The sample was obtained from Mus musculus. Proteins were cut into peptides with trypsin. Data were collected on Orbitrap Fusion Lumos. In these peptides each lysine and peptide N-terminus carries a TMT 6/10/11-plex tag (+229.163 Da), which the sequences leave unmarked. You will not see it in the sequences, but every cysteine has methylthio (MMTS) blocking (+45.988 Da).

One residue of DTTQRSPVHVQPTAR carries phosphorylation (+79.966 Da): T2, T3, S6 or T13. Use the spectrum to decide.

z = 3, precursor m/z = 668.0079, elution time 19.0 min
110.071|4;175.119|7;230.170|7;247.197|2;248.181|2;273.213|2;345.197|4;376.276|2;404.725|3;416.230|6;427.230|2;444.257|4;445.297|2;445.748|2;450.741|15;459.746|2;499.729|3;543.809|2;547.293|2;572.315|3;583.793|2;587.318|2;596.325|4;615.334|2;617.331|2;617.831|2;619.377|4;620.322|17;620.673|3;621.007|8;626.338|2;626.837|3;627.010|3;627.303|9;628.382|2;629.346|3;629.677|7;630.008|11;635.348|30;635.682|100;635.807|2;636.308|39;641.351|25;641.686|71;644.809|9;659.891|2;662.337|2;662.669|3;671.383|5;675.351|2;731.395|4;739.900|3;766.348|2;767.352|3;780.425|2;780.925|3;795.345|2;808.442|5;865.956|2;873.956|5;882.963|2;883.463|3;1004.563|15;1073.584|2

S6 carries the modification: DTTQRS[Phospho]PVHVQPTAR. A fit to b5(2+) at 416.230, b3 at 547.293 and b4 at 675.351 is obtained with S6 and not with T3. Supporting ion data: b5(2+) at 416.230, b3 at 547.293 and b4 at 675.351. Fit: S6, not T2. There is a fit between y6 at 671.383, y7 at 808.442 and y9 at 1004.563 and S6, and none between y6 at 671.383, y7 at 808.442 and y9 at 1004.563 and T13.

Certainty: confident, 99%
Peak assignments:
- 635.35: precursor-98(3+)
- 1004.56: y9
- 450.74: b6-98(2+)
- 175.12: y1
- 230.17: tag ion
- 416.23: b5(2+)
- 808.44: y7
- 671.38: y6
- 444.26: y4
- 110.07: Imm-H
- 345.20: b1
- 572.32: y5
- 780.93: y14-98(2+) 13C
- 499.73: b6(2+)
- 662.67: precursor-17(3+) 13C
- 404.73: y7(2+)
- 617.83: b9-98(2+) 13C
- 617.33: b9-98(2+)
- 427.23: y4-17
- 445.75: y8-17(2+)
- 675.35: b4
- 547.29: b3
- 780.43: y14-98(2+)
- 1073.58: y10-98
- 662.34: precursor-17(3+)